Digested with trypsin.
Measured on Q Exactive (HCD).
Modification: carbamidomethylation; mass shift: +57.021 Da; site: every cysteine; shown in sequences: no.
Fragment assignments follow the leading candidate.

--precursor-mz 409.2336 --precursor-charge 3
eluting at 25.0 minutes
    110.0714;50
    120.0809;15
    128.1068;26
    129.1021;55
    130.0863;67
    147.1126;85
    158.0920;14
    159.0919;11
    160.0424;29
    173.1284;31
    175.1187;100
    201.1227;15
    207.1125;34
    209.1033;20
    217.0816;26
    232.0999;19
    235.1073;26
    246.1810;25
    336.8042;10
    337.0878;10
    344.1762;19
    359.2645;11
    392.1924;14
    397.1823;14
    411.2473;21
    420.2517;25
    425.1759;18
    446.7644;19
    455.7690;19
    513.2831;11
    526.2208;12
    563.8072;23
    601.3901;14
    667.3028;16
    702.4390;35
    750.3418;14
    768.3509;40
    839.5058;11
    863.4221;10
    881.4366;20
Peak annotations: 147.11: y1 +K | 246.18: y2 +V | 359.26: y3 +L | 601.39: y5 +LE | 702.44: y6 +T | 420.25: y7^2+ +H | 455.77: y8^2+ +A | 513.28: y9^2+ +D | 563.81: y10^2+ +T | 201.12: b2 +VT | 129.10: y1-18 | 130.09: y1-17 | 411.25: y7-18^2+ | 446.76: y8-18^2+ | 173.13: a2 | 209.10: int(AH) | 217.08: int(TD) | 425.18: int(TDAH) | 110.07: Imm-H
Matches:
* VTDAHTLELVK [99%]
Molecular formula: C54H92N14O18
Calculated monoisotopic mass: 1224.6714 Da
Precursor error: +6.2 ppm
Intensity explained: 55%
Bonds covered: 9 of 10
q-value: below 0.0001
Observed mass: 1224.679 Da